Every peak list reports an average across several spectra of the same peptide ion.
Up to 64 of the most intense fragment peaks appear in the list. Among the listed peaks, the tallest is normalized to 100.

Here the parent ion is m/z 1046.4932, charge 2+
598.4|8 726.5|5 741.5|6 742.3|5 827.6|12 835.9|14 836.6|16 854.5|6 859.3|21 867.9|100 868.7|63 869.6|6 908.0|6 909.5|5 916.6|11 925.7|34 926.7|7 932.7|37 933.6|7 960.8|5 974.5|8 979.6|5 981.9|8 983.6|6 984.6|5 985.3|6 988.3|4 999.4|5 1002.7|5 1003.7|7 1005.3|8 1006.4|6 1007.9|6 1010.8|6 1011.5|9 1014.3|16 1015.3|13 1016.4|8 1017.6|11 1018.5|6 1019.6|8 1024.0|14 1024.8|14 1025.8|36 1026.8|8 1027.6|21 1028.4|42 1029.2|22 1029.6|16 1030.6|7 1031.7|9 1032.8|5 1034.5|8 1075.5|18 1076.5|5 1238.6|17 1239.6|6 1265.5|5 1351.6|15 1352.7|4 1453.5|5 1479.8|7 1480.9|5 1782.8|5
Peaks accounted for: y6 = 726.5; b7 = 741.5; y7 = 827.6; b8-H2O = 836.6; b8 = 854.5; y15++ = 867.9; y16-H2O++ = 916.6; y16++ = 925.7; y8 = 974.5; b9-H2O = 999.4; b9 = 1017.6; b9 isotope = 1018.5; y9 = 1075.5; y9 isotope = 1076.5; y10 = 1238.6; y10 isotope = 1239.6; b11 = 1265.5; y11 = 1351.6; y11 isotope = 1352.7; b13 = 1453.5; y12 = 1479.8; y12 isotope = 1480.9; b16 = 1782.8
Leading candidate: EIDPGTQLYTM[Oxidation]TSSLEYK (very strong, 99%)
Modified residues: oxidation on M11
Chemical formula: C91H142N20O34S
Calculated mass: 2090.9718 Da
Explained intensity: 38%
Bond coverage: 11 of 17
Protein match: CD166 antigen (Alcam, O35112)
Species: Rattus norvegicus
Order not shown by the fragments: E1-I2, P4-T6, S14-E16, Y17-K18

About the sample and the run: Organism(s): Rattus norvegicus. Note that fragmentation was by CID. Fragment masses are of low resolution, good to about 0.5 m/z.